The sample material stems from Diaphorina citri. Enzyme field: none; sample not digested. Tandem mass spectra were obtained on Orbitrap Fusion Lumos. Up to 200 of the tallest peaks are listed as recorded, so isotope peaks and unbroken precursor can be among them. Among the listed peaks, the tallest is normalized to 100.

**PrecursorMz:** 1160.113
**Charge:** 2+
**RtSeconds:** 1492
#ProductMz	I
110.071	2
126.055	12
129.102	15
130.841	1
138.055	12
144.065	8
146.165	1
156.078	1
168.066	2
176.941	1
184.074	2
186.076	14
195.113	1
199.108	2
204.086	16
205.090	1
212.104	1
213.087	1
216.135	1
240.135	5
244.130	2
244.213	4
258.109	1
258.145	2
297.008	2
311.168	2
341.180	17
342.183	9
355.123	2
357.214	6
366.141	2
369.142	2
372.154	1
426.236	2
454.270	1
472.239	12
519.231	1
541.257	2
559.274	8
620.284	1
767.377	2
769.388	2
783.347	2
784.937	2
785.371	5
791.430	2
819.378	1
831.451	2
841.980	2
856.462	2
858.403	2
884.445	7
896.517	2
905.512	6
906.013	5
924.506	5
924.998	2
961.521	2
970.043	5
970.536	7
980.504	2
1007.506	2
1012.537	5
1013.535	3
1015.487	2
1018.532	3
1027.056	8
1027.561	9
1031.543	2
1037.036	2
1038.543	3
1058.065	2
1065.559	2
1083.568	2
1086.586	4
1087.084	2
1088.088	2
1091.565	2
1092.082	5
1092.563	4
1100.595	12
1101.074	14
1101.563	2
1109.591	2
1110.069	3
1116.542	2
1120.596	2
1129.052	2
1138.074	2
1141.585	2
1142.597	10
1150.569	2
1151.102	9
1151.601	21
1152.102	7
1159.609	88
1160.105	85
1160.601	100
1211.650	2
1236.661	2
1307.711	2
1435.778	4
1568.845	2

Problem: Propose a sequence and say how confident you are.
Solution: KEVDSPEVKAKTKQIQENFT
Estimated confidence: almost certain
Could also be: none found

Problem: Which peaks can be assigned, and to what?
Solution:
m/z 1007.51: y8
m/z 1236.66: y10
m/z 1307.71: y11
m/z 1435.78: y12
m/z 924.51: y16^2+
m/z 1031.54: y18^2+
m/z 258.15: b2
m/z 357.21: b3
m/z 472.24: b4
m/z 559.27: b5
m/z 785.37: b7
m/z 884.45: b8
m/z 1012.54: b9
m/z 1083.57: b10
m/z 1211.65: b11
m/z 1568.85: b14
m/z 784.94: b14^2+
m/z 905.51: b16^2+
m/z 970.04: b17^2+
m/z 1027.06: b18^2+
m/z 1100.60: b19^2+
m/z 240.14: b2-H2O
m/z 541.26: b5-H2O
m/z 1065.56: b10-H2O
m/z 896.52: b16-H2O^2+
m/z 961.52: b17-NH3^2+
m/z 1018.53: b18-NH3^2+
m/z 1091.57: b19-H2O^2+
m/z 1092.08: b19-NH3^2+
m/z 1151.10: parent-H2O^2+
m/z 1151.60: parent-NH3^2+
m/z 258.11: internal-QE
m/z 372.15: internal-QEN
m/z 454.27: internal-PEVK
m/z 906.01: b16^2+ iso1
m/z 970.54: b17^2+ iso1
m/z 1013.54: b9 iso1
m/z 1027.56: b18^2+ iso1
m/z 1152.10: parent-NH3^2+ iso1

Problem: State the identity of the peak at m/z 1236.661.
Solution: That's y10 at m/z 1236.661, in other words the last 10 residues (KTKQIQENFT), charge 1+.

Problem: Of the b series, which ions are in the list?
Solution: b2, b3, b4, b5, b7, b8, b9, b10, b11, b14, b16, b17, b18 and b19.

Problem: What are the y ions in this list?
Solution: y8, y10, y11, y12, y16 and y18.